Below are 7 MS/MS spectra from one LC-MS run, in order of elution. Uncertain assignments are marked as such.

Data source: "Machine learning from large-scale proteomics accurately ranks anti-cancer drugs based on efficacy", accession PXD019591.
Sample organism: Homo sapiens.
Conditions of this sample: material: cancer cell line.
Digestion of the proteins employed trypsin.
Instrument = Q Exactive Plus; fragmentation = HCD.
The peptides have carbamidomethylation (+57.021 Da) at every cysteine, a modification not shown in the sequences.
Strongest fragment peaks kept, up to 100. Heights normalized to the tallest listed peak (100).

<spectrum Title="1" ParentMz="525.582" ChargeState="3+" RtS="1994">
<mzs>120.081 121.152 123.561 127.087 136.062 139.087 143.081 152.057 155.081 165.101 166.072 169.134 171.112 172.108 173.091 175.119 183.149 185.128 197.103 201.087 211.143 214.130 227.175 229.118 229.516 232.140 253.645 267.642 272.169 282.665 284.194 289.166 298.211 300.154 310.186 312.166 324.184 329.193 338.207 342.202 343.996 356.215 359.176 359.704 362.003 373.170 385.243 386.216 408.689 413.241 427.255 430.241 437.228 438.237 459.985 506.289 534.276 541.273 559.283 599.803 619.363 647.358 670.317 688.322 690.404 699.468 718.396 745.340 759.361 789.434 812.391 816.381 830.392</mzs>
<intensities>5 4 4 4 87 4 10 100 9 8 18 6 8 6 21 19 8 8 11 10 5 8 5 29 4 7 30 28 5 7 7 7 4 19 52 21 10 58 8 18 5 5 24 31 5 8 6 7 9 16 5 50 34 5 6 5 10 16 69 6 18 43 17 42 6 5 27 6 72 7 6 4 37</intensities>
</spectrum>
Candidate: unknown

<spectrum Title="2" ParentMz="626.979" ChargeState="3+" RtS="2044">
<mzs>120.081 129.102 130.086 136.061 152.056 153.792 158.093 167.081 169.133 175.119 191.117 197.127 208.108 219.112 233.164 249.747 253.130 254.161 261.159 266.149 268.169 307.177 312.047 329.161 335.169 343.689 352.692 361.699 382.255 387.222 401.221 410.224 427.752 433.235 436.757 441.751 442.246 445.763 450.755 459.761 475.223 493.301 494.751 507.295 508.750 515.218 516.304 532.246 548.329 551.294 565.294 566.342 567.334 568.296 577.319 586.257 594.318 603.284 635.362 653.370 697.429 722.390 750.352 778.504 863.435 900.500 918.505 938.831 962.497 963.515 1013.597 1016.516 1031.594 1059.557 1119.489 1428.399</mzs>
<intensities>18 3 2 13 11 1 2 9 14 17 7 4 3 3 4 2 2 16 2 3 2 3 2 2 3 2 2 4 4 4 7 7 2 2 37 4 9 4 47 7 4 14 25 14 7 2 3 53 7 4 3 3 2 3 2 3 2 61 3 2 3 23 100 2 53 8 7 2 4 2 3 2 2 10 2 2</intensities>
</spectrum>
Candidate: RPKPSSS[Phospho]PVIFAGGQDR
Est. probability: 95%
PTMs: phosphorylation on S7
Peak assignments: 175.119 (y1 +R), 475.223 (y4 +GQD), 532.246 (y5 +G), 603.284 (y6 +A), 750.352 (y7 +F), 863.435 (y8 +I), 962.497 (y9 +V), 1059.557 (y10 +P), 254.161 (b2 +RP), 382.255 (b3 +K), 566.342 (b5 +PS), 653.370 (b6 +S), 508.750 (b9^2+ +S[Phospho]PV), 565.294 (b10^2+ +I), 158.093 (y1-17), 515.218 (y5-17), 586.257 (y6-17), 548.329 (b5-18), 635.362 (b6-18), 722.390 (b7-98), 361.699 (b7-98^2+), 410.224 (b8-98^2+), 918.505 (b9-98), 459.761 (b9-98^2+), 1031.594 (b10-98), 516.304 (b10-98^2+), 594.318 (precursor-98^3+), 169.133 (int PV-28), 191.117 (int FA-28), 197.127 (int PV), 219.112 (int FA), 233.164 (int IF-28), 261.159 (int IF), 120.081 (imm(F))

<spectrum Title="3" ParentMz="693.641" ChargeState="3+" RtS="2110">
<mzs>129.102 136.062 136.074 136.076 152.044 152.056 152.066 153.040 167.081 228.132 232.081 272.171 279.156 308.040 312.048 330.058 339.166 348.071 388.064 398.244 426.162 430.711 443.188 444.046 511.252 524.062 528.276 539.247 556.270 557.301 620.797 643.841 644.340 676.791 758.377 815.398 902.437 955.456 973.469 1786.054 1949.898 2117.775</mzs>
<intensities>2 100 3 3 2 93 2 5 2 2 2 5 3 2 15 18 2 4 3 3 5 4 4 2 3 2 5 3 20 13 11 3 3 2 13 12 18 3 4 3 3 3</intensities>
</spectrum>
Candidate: PSSGNIPS[Phospho]SPTASGGGSPTSPR via the M+1 peak
Est. probability: 90%
PTMs: phosphorylation on S8
Peak assignments: 272.171 (y2 +PR), 557.301 (y5 +PTS), 279.156 (y5^2+), 644.340 (y6 +S), 758.377 (y8 +GG), 815.398 (y9 +G), 902.437 (y10 +S), 973.469 (y11 +A), 443.188 (b5), 556.270 (b6 +I), 955.456 (y11-18), 620.797 (y14-18^2+), 167.081 (b2-18), 426.162 (b5-17), 539.247 (b6-17), 528.276 (a6)

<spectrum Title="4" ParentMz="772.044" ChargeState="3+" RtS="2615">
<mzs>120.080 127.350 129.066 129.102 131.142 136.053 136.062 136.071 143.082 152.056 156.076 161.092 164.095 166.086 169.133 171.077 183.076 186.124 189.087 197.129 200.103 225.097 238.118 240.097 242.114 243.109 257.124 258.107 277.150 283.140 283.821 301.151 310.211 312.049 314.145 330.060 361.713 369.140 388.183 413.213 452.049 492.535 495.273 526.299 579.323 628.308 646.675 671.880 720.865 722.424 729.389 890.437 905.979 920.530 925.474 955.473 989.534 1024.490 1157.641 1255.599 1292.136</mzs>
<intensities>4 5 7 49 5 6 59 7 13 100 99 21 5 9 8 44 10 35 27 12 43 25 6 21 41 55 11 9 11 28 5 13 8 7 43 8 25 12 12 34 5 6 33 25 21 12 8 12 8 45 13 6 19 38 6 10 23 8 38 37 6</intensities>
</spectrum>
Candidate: AGEETLKNSQPPWDQIQEDK via the M+1 peak
Est. probability: 35%
Peak assignments: 1255.599 (y10), 628.308 (y10^2+), 129.066 (b2 +AG), 258.107 (b3 +E), 729.389 (b7), 129.102 (y1-18), 955.473 (y16-17^2+), 240.097 (b3-18), 369.140 (b4-18), 413.213 (b8-18^2+)

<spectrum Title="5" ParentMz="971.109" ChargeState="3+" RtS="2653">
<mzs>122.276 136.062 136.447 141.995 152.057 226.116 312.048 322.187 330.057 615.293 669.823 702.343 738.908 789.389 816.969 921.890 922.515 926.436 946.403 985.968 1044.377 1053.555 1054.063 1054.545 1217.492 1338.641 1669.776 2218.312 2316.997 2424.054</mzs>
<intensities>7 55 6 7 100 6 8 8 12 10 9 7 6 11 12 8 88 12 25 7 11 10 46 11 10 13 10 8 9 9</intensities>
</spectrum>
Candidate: T[Phospho]QSGSSLSLASAATTEPESVHSGGTPSQR via the M+1 peak
Est. probability: 15%
Competing matches: TQSGSSLS[Phospho]LASAATTEPESVHSGGTPSQR via the M+1 peak (10%); TQSGSS[Phospho]LSLASAATTEPESVHSGGTPSQR via the M+1 peak (5%); TQSGSSLSLAS[Phospho]AATTEPESVHSGGTPSQR via the M+1 peak (5%)
Too few site-determining ions to place the modification firmly.
Peak assignments (best match): 789.389 (y8), 926.436 (y9 +H), 1338.641 (y13), 669.823 (y13^2+), 1669.776 (y16 +TTE), 2424.054 (b25)

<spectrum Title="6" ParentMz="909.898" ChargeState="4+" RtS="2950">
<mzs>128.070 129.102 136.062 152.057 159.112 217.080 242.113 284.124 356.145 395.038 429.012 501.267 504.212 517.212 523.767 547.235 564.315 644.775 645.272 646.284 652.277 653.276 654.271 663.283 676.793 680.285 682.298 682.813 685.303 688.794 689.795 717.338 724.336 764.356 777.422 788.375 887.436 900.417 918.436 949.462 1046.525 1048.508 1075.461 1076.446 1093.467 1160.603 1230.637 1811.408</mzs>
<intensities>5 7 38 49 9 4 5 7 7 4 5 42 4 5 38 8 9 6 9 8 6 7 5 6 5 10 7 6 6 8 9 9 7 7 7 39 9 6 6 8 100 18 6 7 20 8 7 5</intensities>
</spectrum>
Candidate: ENENIHNQNPEELCTS[Phospho]PTLMTSQVASEPGEAK via the M+2 peak
Est. probability: 35%
Competing matches: ENENIHNQNPEELCTSPTLMTS[Phospho]QVASEPGEAK via the M+2 peak (5%); ENENIHNQNPEELCTSPTLMT[Phospho]SQVASEPGEAK via the M+2 peak (5%); ENENIHNQNPEELCT[Phospho]SPTLMTSQVASEPGEAK via the M+2 peak (5%)
Too few site-determining ions to place the modification firmly.
Peak assignments (best match): 501.267 (y5), 717.338 (y7 +SE), 788.375 (y8 +A), 887.436 (y9 +V), 1093.467 (b9), 547.235 (b9^2+), 129.102 (y1-18), 1075.461 (b9-18), 1076.446 (b9-17), 284.124 (int EPG), 356.145 (int PEE), 504.212 (int ELCT)

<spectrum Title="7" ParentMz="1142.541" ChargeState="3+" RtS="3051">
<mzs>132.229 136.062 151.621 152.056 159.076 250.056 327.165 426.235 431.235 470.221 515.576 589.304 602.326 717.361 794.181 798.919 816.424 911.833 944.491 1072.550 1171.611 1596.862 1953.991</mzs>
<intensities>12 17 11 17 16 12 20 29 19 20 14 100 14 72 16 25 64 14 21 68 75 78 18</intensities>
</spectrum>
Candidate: ASETVSEAS[Phospho]PGSTASQTGVPTQVVQQVQGTQQR via the M+2 peak
Est. probability: 50%
Competing matches: ASET[Phospho]VSEASPGSTASQTGVPTQVVQQVQGTQQR via the M+2 peak (10%); ASETVS[Phospho]EASPGSTASQTGVPTQVVQQVQGTQQR via the M+2 peak (5%); ASETVSEASPGS[Phospho]TASQTGVPTQVVQQVQGTQQR via the M+2 peak (5%)
Too few site-determining ions to place the modification firmly.
Peak assignments (best match): 431.235 (y3 +QQR), 589.304 (y5 +GT), 717.361 (y6 +Q), 816.424 (y7 +V), 944.491 (y8 +Q), 1072.550 (y9 +Q), 1171.611 (y10 +V), 1596.862 (y14), 798.919 (y14^2+), 159.076 (b2 +AS), 470.221 (b5-18), 327.165 (int PTQ), 426.235 (int VPTQ)